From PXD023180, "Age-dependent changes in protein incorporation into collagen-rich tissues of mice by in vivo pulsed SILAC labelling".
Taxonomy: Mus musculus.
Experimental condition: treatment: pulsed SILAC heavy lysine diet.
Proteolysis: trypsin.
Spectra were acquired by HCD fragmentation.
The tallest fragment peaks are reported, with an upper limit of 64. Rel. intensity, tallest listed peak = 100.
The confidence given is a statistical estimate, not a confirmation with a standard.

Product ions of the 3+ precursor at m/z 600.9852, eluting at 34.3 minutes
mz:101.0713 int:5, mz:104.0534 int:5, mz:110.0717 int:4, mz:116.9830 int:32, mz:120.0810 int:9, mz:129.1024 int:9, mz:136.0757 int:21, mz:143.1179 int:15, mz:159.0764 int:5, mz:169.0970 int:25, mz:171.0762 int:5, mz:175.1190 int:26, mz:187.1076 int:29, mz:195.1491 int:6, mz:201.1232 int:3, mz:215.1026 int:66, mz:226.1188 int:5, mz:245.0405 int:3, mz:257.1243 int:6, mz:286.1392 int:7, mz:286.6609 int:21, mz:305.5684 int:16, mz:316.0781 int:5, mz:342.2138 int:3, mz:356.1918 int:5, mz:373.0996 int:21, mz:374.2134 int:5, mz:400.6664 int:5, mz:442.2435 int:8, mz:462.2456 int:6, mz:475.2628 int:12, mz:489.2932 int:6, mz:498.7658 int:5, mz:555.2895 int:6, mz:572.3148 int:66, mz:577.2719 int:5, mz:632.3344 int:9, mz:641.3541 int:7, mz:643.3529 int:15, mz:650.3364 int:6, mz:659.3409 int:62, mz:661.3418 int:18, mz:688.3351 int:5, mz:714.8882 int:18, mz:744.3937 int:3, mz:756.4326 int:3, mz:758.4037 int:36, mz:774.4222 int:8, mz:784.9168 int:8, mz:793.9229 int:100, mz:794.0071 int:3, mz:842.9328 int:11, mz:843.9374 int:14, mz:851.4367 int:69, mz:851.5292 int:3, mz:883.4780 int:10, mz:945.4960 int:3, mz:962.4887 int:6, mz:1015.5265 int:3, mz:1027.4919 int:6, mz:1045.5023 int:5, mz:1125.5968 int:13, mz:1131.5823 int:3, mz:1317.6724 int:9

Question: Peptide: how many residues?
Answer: 17 amino acid residues.

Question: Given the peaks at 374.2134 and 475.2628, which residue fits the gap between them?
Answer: Subtraction gives 101.0494, which matches the residue mass of threonine (T) (101.0477).

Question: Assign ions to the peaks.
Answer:
- 175.1190: y1
- 374.2134: y3
- 475.2628: y4
- 572.3148: y5
- 286.6609: y5++
- 643.3529: y6
- 756.4326: y7
- 1125.5968: y11
- 641.3541: y12++
- 714.8882: y13++
- 758.4037: y14++
- 793.9229: y15++
- 851.4367: y16++
- 215.1026: b2
- 286.1392: b3
- 1045.5023: b10
- 555.2895: y5-NH3
- 784.9168: y15-H2O++
- 1027.4919: b10-H2O
- 187.1076: a2
- 159.0764: int(AS)
- 169.0970: int(AP)
- 201.1232: int(SL)
- 226.1188: int(PQ)
- 462.2456: int(ASFR)
- 101.0713: Imm-Q
- 120.0810: Imm-F

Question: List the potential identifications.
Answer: VDASFRPQGSLAPTAQR, 99%

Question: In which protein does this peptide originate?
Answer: Integrin, alpha 10 (Itga10, E9Q6R1), residues 145 to 161 (other genes whose proteins hold it: 1).

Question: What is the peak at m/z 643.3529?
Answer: m/z 643.3529 is identified as y6, representing the last 6 residues (APTAQR), charge 1+.

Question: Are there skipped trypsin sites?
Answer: It has none.

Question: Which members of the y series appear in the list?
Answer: y1, y3, y4, y5, y6, y7, y11, y12, y13, y14, y15 and y16.